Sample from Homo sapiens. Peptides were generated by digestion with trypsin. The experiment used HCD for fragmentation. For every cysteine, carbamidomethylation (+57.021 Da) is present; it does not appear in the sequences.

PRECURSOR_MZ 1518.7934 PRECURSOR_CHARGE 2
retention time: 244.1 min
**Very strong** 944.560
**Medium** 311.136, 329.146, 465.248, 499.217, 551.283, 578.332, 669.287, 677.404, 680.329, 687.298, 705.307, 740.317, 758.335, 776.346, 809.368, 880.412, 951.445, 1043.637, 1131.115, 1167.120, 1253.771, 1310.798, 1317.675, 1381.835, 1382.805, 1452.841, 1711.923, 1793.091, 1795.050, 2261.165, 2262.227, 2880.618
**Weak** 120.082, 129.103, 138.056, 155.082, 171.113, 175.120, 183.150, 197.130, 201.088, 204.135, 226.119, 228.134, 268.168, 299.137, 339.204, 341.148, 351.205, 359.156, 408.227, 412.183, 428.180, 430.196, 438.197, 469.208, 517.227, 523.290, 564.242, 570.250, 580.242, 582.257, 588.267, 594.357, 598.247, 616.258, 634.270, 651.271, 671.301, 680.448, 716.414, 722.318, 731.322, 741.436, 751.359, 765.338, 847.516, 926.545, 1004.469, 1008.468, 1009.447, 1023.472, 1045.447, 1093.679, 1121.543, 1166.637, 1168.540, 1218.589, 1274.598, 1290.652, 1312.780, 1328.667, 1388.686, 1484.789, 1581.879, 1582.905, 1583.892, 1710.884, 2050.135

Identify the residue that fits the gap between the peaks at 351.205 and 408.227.
The match is glycine (G): gap 57.022, residue mass 57.021.

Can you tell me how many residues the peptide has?
A total of 33 residues.

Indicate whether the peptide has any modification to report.
No, there is none to report.

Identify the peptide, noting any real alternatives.
STSASAEAAPDGPALEEAAGPLVPGLVLGGFGK, probability 0.99

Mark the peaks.
120.08 immonium F, 129.10 y1-H2O, 155.08 int. GP, 171.11 int. GL, 197.13 int. VP, 201.09 int. AE, 204.14 y2, 226.12 int. GPA, 228.13 int. LGG, 268.17 int. GPL, 329.15 b4-H2O, 339.20 int. GPAL, 341.15 int. APDG, 351.21 y3, 359.16 int. ASAE, 408.23 y4, 438.20 int. PDGPA, 465.25 y5, 551.28 int. PDGPAL, 578.33 y6, 616.26 b7-H2O, 634.27 b7, 677.40 y7, 687.30 b8-H2O, 705.31 b8, 758.34 b9-H2O, 776.35 b9, 847.52 y9, 944.56 y10, 1043.64 y11, 1045.45 b12, 1131.12 y24 2+, 1166.64 y25 2+, 1253.77 y13, 1310.80 y14, 1381.84 y15

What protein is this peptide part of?
ATP-dependent RNA helicase DDX51 (DDX51, Q8N8A6), residues 136 to 168.

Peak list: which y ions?
y2, y3, y4, y5, y6, y7, y9, y10, y11, y13, y14, y15, y24 and y25.